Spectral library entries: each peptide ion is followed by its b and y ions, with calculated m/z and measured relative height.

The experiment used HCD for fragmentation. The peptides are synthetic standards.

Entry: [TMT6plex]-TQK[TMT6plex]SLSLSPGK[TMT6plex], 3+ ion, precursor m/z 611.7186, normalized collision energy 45
265.68 (8.0) "y3^2"
331.22 (18.0) "b1"
376.28 (36.0) "y1"
408.77 (10.0) "b3^2"
433.30 (28.0) "y2"
452.29 (25.0) "b4^2"
459.28 (14.0) "b2"
508.83 (23.0) "b5^2"
530.35 (100.0) "y3"
552.34 (42.0) "b6^2"
608.89 (8.0) "b7^2"
617.38 (40.0) "y4"
652.40 (7.0) "b8^2"
729.44 (5.0) "b10^2"
730.47 (13.0) "y5"
751.97 (2.0) "y10^2"
816.53 (6.0) "b3"
817.50 (14.0) "y6"
903.57 (6.0) "b4"
930.58 (5.0) "y7"
1016.65 (5.0) "b5"
1017.61 (7.0) "y8"
1103.68 (8.0) "b6"

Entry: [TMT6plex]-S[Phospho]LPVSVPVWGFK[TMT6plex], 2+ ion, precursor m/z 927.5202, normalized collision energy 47
376.28 (100.0) "y1"
397.17 (90.0) "b1"
510.25 (4.0) "b2"
523.34 (45.0) "y2"
580.37 (91.0) "y3"
706.37 (5.0) "b4"
766.44 (69.0) "y4"
865.51 (10.0) "y5"
962.57 (54.0) "y6"
1061.63 (3.0) "y7"
1148.67 (2.0) "y8"
1344.79 (2.0) "y10"

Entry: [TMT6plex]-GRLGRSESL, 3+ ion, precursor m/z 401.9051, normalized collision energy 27
132.10 (100.0) "y1"
219.13 (66.7) "y2"
222.15 (66.7) "b2^2"

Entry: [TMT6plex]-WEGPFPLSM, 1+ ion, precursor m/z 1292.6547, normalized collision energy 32
237.09 (3.0) "y2"
416.25 (35.0) "b1"
447.23 (32.0) "y4"
545.29 (80.0) "b2"
594.30 (3.0) "y5"
602.31 (39.0) "b3"
691.35 (4.0) "y6"
699.37 (13.0) "b4"
748.37 (6.0) "y7"
846.43 (100.0) "b5"
877.41 (5.0) "y8"
943.49 (10.0) "b6"
1056.57 (39.0) "b7"
1143.60 (19.0) "b8"

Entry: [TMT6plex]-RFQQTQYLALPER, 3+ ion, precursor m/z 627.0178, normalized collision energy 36
175.12 (73.0) "y1"
193.64 (7.0) "b1^2"
331.20 (10.0) "b3^2"
395.23 (10.0) "b4^2"
401.21 (40.0) "y3"
445.76 (20.0) "b5^2"
509.79 (93.0) "b6^2"
514.30 (20.0) "y4"
585.34 (73.0) "y5"
591.32 (85.0) "b7^2"
647.86 (63.0) "b8^2"
683.38 (100.0) "b9^2"
698.42 (53.0) "y6"
739.92 (18.0) "b10^2"
789.46 (6.0) "b4"
852.97 (12.0) "b12^2"
861.48 (87.0) "y7"
989.54 (16.0) "y8"
1018.56 (9.0) "b6"
1090.59 (10.0) "y9"

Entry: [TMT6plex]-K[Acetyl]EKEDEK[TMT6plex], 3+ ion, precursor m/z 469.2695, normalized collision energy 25
329.21 (84.0) "b3^2"
376.28 (79.0) "y1"
393.73 (87.0) "b4^2"
451.25 (100.0) "b5^2"
505.32 (85.0) "y2"
515.77 (21.0) "b6^2"
529.32 (5.0) "b2"
620.35 (76.0) "y3"
657.41 (8.0) "b3"
749.39 (37.0) "y4"
901.48 (3.0) "b5"

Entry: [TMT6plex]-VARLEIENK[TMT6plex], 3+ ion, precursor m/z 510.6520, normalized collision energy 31
278.69 (25.0) "b3^2"
329.24 (14.3) "b1"
366.73 (3.6) "y4^2"
376.28 (46.4) "y1"
399.76 (82.1) "b5^2"
456.30 (7.1) "b6^2"
490.32 (100.0) "y2"
520.82 (57.1) "b7^2"
577.84 (17.9) "b8^2"
601.36 (35.7) "y8^2"
619.36 (82.1) "y3"
732.45 (53.6) "y4"
798.50 (3.6) "b5"
861.49 (10.7) "y5"
974.57 (10.7) "y6"
1154.67 (3.6) "b8"

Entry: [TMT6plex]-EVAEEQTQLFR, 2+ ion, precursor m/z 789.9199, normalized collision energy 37
175.12 (58.4) "y1"
322.19 (10.8) "y2"
359.21 (100.0) "b1"
435.27 (7.7) "y3"
458.28 (41.5) "b2"
529.32 (36.9) "b3"
563.33 (7.7) "y4"
658.36 (44.6) "b4"
664.38 (6.2) "y5"
787.40 (36.9) "b5"
792.44 (18.5) "y6"
915.46 (21.5) "b6"
921.48 (16.9) "y7"
1016.51 (10.8) "b7"
1050.52 (9.2) "y8"
1121.56 (21.5) "y9"
1144.57 (9.2) "b8"
1220.63 (23.1) "y10"
1257.65 (3.1) "b9"
1404.72 (9.2) "b10"

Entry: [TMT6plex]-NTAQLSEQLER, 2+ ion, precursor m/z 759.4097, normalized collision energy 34
175.12 (100.0) "y1"
304.16 (8.0) "y2"
344.21 (58.0) "b1"
445.26 (37.0) "b2"
516.30 (37.0) "b3"
545.30 (46.0) "y4"
644.36 (67.0) "b4"
674.35 (6.0) "y5"
757.44 (52.0) "b5"
761.38 (25.0) "y6"
844.47 (25.0) "b6"
874.46 (20.0) "y7"
973.52 (35.0) "b7"
1002.52 (17.0) "y8"
1073.56 (31.0) "y9"
1101.57 (25.0) "b8"
1174.61 (31.0) "y10"
1214.66 (11.0) "b9"
1343.70 (21.0) "b10"

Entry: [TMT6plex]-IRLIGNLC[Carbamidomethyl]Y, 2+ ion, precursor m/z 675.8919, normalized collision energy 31
182.08 (8.0) "y1"
342.11 (48.0) "y2"
343.25 (4.0) "b1"
363.27 (4.0) "b4^2"
391.78 (3.0) "b5^2"
448.80 (31.0) "b6^2"
455.20 (3.0) "y3"
499.36 (6.0) "b2"
505.34 (32.0) "b7^2"
585.35 (100.0) "b8^2"
612.44 (3.0) "b3"
626.26 (1.0) "y5"
725.52 (8.0) "b4"
739.34 (2.0) "y6"
782.54 (5.0) "b5"
896.59 (33.0) "b6"
1008.53 (8.0) "y8"
1009.67 (30.0) "b7"
1169.70 (5.0) "b8"